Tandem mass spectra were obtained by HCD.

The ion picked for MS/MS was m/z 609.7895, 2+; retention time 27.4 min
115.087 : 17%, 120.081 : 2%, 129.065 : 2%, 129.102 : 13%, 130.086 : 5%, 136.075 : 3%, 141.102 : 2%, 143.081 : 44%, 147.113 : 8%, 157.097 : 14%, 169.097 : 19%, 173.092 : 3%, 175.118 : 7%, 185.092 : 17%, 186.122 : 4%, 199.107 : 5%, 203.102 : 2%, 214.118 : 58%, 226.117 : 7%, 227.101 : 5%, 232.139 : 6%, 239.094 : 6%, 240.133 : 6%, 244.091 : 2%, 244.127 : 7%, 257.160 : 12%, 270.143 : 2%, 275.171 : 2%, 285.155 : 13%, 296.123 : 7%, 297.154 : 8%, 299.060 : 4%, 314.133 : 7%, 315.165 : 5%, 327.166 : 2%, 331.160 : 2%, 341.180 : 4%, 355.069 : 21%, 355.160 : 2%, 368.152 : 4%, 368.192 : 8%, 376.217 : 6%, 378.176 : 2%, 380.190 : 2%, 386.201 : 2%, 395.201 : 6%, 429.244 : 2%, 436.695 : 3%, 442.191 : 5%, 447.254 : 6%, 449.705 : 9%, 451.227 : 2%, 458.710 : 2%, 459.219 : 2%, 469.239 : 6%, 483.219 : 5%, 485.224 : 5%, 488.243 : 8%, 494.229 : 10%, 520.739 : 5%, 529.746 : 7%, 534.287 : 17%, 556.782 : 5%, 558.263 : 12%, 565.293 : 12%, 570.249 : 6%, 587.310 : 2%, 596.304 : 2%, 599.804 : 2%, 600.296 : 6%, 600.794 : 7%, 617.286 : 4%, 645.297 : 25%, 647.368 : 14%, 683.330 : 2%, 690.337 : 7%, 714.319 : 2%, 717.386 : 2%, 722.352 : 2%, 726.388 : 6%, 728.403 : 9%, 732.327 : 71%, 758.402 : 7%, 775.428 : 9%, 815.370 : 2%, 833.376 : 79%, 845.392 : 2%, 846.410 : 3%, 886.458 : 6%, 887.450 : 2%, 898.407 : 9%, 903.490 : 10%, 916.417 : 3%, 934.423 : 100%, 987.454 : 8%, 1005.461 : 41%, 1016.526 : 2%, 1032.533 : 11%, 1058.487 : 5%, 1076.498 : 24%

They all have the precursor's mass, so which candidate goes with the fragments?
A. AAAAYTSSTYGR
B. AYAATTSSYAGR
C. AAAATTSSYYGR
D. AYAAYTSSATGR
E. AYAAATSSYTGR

C, peptide AAAATTSSYYGR. b and y ion matches: 10 for A, 4 for B, 14 for C, 4 for D and 3 for E.

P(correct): 99%
Peak annotations: a2 (115.087); imm Y (136.075); b2 (143.081); internal AT (173.092); y1 (175.118); internal TT-H2O (185.092); a3 (186.122); internal TT (203.102); b3 (214.118); internal AAT-H2O (226.117); y2 (232.139); internal AAT (244.127); a4 (257.160); b4 (285.155); internal AAAT (315.165); b5-H2O (368.192); y3-NH3 (378.176); b5 (386.201); y3 (395.201); y8-H2O^2 (458.710); b6-H2O (469.239); y9-H2O^2 (494.229); y10-H2O^2 (529.746); y4 (558.263); y5 (645.297); y6-H2O (714.319); y6 (732.327); y7-H2O (815.370); y7 (833.376); y8-H2O (916.417); y8 (934.423); y9 (1005.461); y10-H2O (1058.487); y10 (1076.498)